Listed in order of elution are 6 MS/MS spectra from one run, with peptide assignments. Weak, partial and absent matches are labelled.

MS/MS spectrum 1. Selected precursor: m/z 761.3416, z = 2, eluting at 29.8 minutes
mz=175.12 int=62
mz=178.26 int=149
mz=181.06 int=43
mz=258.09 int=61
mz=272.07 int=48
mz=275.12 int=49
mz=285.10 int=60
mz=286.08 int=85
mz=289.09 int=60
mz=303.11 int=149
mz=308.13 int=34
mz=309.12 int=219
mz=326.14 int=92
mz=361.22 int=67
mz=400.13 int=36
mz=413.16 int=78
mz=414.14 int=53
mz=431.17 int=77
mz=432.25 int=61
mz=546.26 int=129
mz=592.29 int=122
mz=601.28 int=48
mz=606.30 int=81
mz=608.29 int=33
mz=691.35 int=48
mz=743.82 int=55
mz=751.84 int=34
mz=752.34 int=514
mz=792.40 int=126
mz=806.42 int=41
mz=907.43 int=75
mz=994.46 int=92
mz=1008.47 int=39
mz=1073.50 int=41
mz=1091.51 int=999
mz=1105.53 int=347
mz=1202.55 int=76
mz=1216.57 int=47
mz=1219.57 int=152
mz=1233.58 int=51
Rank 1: QC[+71.0371]QPSDTVC[+57.0215]ASVR
Assignment confidence: moderate, 75%
Other candidates: something else (very weak, 25%)
Ions assigned: y1 at 175.12, a2 at 275.12, b2-H2O at 285.10, b2-NH3 at 286.08, b2 at 303.11, y3 at 361.22, b3-H2O at 413.16, b3-NH3 at 414.14, b3 at 431.17, y4 at 432.25, y10^2 at 546.26, y5 at 592.29, y11-H2O^2 at 601.28, y6 at 691.35, p-H2O^2 at 752.34, y7 at 792.40, y8 at 907.43, y9 at 994.46, y10-H2O at 1073.50, y10 at 1091.51, y11-NH3 at 1202.55, y11 at 1219.57

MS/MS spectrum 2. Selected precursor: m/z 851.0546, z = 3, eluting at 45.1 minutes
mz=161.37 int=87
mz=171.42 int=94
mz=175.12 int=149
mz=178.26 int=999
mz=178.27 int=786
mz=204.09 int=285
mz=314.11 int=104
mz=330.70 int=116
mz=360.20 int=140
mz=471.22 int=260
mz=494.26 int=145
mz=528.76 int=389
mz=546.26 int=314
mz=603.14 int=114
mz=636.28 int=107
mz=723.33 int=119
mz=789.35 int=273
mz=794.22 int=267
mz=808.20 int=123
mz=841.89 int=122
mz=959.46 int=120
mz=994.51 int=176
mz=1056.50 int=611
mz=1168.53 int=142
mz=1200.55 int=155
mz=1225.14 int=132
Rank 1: LQSTEFSPSGSETGSPGLQN[+0.9840]GEGQR
Assignment confidence: strong, 90%
Modified residues: deamidation on N20
Mass error: -2.0 ppm
From protein: Dematin (DMTN, A0A2I3N387)
Position in protein: 301-325
Order taken from the database: L1-T13, G14-S15, G17-L18, Q19-N20, G21-E22, G23-Q24
Ions assigned: y1 at 175.12, y3 at 360.20, y9-H2O^2 at 471.22, y10^2 at 528.76, y5 at 546.26, y7 at 789.35, y9 at 959.46, y10 at 1056.50, y12 at 1200.55

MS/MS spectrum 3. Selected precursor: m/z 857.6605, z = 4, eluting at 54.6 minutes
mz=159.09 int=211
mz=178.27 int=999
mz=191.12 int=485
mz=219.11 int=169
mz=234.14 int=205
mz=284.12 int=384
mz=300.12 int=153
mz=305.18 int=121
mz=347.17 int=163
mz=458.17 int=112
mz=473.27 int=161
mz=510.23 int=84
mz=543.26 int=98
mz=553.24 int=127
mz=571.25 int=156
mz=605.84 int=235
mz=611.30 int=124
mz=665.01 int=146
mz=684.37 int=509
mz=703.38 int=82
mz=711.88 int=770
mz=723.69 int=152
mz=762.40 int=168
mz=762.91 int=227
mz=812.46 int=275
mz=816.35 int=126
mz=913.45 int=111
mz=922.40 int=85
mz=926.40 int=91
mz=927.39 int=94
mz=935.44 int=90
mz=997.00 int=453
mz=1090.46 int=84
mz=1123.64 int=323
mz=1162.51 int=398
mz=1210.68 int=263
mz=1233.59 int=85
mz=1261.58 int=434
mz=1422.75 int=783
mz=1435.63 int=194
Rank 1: AFQYVETHGEVC[+57.0215]PAD[+14.0157]WTPDSPTIKPNPAASK
Assignment confidence: very weak, 10%
Other candidates: AFQYVE[+14.0157]THGEVC[+57.0215]PADWTPDSPTIKPNPAASK (very weak, 10%); AFQYVETHGE[+14.0157]VC[+57.0215]PADWTPDSPTIKPNPAASK (very weak, 10%); something else (moderate, 70%)
Ions assigned, taking the likeliest candidate: imm(W) at 159.09, a2 at 191.12, b2 at 219.11, y2 at 234.14, int. PDS at 300.12, y3 at 305.18, b3 at 347.17, int. C[+57.0215]PAD[+14.0157] at 458.17, y5 at 473.27, b4 at 510.23, y12^2 at 605.84, int. PDSPTI at 611.30, y7 at 684.37, y14^2 at 711.88, y15^2 at 762.40, y15^2 isotope at 762.91, y8 at 812.46, y11 at 1123.64, b10 at 1162.51, y12 at 1210.68, a11 at 1233.59, b11 at 1261.58, y14 at 1422.75

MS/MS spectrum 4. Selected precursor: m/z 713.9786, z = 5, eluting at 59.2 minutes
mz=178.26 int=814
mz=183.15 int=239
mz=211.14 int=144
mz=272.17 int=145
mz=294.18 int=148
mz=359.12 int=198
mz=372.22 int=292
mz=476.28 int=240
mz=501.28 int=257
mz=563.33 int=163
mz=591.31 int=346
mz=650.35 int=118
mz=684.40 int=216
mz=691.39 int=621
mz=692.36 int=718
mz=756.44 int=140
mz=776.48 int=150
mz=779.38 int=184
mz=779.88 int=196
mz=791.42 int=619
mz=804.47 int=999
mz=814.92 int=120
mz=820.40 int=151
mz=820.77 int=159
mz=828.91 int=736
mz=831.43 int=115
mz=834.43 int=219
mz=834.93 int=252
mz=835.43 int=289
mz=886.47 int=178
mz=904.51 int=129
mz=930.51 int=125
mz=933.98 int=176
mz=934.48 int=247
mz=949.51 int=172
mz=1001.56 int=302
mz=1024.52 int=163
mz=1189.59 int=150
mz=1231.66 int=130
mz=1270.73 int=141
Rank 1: LIQHAQIPPEDSE[+57.0215]IITNMAHLGVPIVTDSTLR
Assignment confidence: very weak, 10%
Other candidates: LIQHAQIPPE[+57.0215]DSEIITNMAHLGVPIVTDSTLR (very weak, 10%); LIQHAQIPPEDSEIITNMAH[+57.0215]LGVPIVTDSTLR (very weak, 5%); LIQHAQIPPED[+57.0215]SEIITNMAHLGVPIVTDSTLR (very weak, 5%); something else (moderate, 70%)
Ions assigned, taking the likeliest candidate: int. IP-CO at 183.15, int. IP at 211.14, y3-NH3 at 372.22, y4 at 476.28, y9^2 at 501.28, b5 at 563.33, y5 at 591.31, b6 at 691.39, y6 at 692.36, a7 at 776.48, y7 at 791.42, b7 at 804.47, b14^2 at 814.92, y8 at 904.51, y9 at 1001.56, y12 at 1270.73

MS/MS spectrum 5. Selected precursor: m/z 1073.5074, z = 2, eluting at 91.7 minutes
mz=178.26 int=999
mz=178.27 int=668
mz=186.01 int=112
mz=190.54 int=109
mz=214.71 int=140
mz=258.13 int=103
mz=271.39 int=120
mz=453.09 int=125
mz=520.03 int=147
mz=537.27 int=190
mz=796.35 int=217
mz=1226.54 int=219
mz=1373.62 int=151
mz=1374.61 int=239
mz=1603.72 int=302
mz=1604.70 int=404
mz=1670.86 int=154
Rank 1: AGTLSITEFADMLSGN[+0.9840]ASGFR
Assignment confidence: strong, 90%
Modified residues: deamidation on N16
Mass error: -2.1 ppm
From protein: Plectin (PLEC, A0A8I5N612)
Position in protein: 4343-4363
Order taken from the database: A1-I6, T7-E8, A10-L13, S14-N16, A17-R21
Ions assigned: y5 at 537.27, y8 at 796.35, y12 at 1226.54, y13 at 1373.62, y13 isotope at 1374.61, y15 at 1603.72

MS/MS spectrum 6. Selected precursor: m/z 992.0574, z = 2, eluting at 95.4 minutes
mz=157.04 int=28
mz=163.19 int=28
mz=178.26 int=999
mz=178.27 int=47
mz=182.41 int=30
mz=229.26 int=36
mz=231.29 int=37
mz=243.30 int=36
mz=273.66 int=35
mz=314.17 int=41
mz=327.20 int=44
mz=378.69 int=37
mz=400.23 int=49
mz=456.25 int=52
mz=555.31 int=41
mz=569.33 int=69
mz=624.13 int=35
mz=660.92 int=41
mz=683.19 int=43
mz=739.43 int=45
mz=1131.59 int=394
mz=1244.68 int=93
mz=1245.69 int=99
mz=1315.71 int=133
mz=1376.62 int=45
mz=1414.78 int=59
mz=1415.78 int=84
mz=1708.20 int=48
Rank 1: AALAELVALPC[+57.0215]LFTLQPR
Assignment confidence: strong, 90%
Modified residues: carbamidomethylation on C11
Mass error: -1.0 ppm
From protein: Neurocan core protein (NCAN, A0A0A0MXI6)
Position in protein: 49-66
Order taken from the database: A1-A4, P10-L15, Q16-R18
Ions assigned: int. LAE at 314.17, b4 at 327.20, y3 at 400.23, b5 at 456.25, b6 at 569.33, b8 at 739.43, y9 at 1131.59, y10 at 1244.68, y10 isotope at 1245.69, y11 at 1315.71, y12 at 1414.78, y12 isotope at 1415.78

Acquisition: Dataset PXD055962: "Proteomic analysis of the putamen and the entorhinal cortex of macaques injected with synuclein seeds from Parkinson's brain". Sample conditions: organism: Papio (baboon). Digest: trypsin. Which instrument and fragmentation? Orbitrap Fusion Lumos and HCD.